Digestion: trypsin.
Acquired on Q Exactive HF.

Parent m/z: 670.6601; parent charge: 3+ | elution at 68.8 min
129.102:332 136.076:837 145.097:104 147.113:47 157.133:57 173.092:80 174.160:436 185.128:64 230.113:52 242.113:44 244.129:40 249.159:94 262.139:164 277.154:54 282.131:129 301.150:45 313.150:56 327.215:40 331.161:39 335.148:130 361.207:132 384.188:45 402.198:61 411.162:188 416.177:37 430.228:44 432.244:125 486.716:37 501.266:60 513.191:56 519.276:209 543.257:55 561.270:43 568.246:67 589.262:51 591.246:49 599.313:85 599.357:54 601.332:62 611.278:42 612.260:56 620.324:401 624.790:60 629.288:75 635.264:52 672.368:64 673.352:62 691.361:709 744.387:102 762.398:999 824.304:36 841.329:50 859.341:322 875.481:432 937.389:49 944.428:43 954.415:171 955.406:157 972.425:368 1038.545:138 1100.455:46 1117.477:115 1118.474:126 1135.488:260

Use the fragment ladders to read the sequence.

Precursor record: m/z 670.6601 | charge 3+ | neutral mass 2008.958 Da.

y series, C-terminal end first, starting from the mass of water plus a proton (19.018):
y1 147.113: +128.095 = K
y2 262.139: +115.026 = D
y3 361.207: +99.068 = V
y4 432.244: +71.037 = A
y5 519.276: +87.032 = S
y6 620.324: +101.048 = T
y7 691.361: +71.037 = A
y8 762.398: +71.037 = A
y9 875.481: +113.083 = L/I
y10 1038.545: +163.064 = Y
From the last y ion to the whole peptide (MH+): 971.42 = a gap, not read here

b ladder from the N-terminus, baseline proton = 1.007:
b2 173.092: +172.085 = possibly A + T (order not shown)
b3 230.113: +57.021 = G
b4 301.150: +71.037 = A
b5 416.177: +115.027 = D
b7 629.288: +213.111 = possibly G + R, or N + V (order not shown)
b9 859.341: +230.053 = a gap consistent with D + D
b10 972.425: +113.084 = L/I
b11 1135.488: +163.063 = Y

These steps get as far as <gap 172.085>GAD<gap 213.111><gap 230.053>LYLAATSAVDK, leaving the gaps open. L = Leu or Ile.

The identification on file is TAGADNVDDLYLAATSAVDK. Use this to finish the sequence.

The gap of 172.085 is TA, calculated 172.085.
The gap of 213.111 is NV, calculated 213.111.
The gap of 230.053 is DD, calculated 230.054.
Peptide mass: 2008.959 Da (calculated).

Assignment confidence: 99%
Marked peaks: y1 (147.113), y2 (262.139), y3 (361.207), y4 (432.244), y5 (519.276), y6 (620.324), y7 (691.361), y8 (762.398), y9 (875.481), y10 (1038.545), b2 (173.092), b3 (230.113), b4 (301.150), b5 (416.177), b7 (629.288), b9 (859.341), b10 (972.425), b11 (1135.488), y1-18 (129.102), y2-18 (244.129), y5-18 (501.266), y7-18 (673.352), y8-18 (744.387), b6-17 (513.191), b7-18 (611.278), b7-17 (612.260), b9-18 (841.329), b10-18 (954.415), b10-17 (955.406), b11-18 (1117.477), a2 (145.097), a10 (944.428), int. LA-28 (157.133), int. LA (185.128), int. LY-28 (249.159), int. LY (277.154), int. AATS (331.161), imm. Y (136.076), b11-18 iso1 (1118.474)